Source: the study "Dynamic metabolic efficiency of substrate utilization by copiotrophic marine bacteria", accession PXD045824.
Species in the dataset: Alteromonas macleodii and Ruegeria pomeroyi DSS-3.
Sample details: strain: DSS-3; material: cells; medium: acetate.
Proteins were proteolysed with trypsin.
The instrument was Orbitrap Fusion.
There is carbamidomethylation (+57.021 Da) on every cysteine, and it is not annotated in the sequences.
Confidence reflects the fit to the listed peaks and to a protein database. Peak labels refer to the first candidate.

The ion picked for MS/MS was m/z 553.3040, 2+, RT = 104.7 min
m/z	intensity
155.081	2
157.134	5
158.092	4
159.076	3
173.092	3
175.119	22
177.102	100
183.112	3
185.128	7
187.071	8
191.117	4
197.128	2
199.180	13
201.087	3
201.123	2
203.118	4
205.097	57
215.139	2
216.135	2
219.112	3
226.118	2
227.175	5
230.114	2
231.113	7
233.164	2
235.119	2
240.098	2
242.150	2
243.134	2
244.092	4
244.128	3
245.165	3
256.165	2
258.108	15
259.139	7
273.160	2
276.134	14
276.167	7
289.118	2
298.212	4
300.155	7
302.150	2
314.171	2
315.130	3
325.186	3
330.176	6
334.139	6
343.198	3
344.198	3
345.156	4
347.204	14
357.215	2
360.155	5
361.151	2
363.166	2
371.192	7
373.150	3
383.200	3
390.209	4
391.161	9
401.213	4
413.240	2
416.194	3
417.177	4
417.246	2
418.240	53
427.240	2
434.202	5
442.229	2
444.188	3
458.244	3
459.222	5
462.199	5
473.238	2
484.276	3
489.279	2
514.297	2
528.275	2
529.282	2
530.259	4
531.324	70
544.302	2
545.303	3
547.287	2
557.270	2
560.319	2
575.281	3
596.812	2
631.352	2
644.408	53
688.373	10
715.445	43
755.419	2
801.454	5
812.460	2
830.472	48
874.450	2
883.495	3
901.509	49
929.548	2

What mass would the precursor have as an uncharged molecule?
Computed: 1104.593 Da. Method: (m/z − 1.00728) × 2.

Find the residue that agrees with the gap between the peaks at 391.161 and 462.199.
Gap: 71.038 | Match: alanine (A) | Residue mass: 71.037

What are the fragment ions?
y1 175.119 | y2 276.167 | y3 347.204 | y4 418.240 | y5 531.324 | y6 644.408 | y7 715.445 | y8 830.472 | y9 901.509 | b2 205.097 | b3 276.134 | b4 391.161 | b5 462.199 | b6 575.281 | y1-NH3 158.092 | y2-NH3 259.139 | y3-NH3 330.176 | y4-NH3 401.213 | y5-NH3 514.297 | y8-H2O 812.460 | y9-H2O 883.495 | b4-H2O 373.150 | b5-H2O 444.188 | b6-H2O 557.270 | a2 177.102 | a4 363.166 | a5 434.202 | a6 547.287 | p-H2O^2 544.302 | int. AT-H2O 155.081 | int. AL-CO 157.134 | int. AD-CO 159.076 | int. AT 173.092 | int. AL 185.128 | int. AD 187.071 | int. FA-CO 191.117 | int. FA 219.112 | int. AAT-H2O 226.118 | int. AAT 244.128 | int. IAA 256.165 | int. ADA 258.108 | int. ALI 298.212 | int. DAL 300.155 | int. FAD 334.139 | int. IAAT 357.215 | int. ADAL 371.192 | int. DALI 413.240

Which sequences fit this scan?
GFADALIAATR - 99%
Probably mixed in: LIEALADKLGAAVGASR [z=3] - b2 227.175 | y4 390.209 | y5 489.279 | y6 560.319 | y7 631.352 | y8 688.373 | y9 801.454 | y10 929.548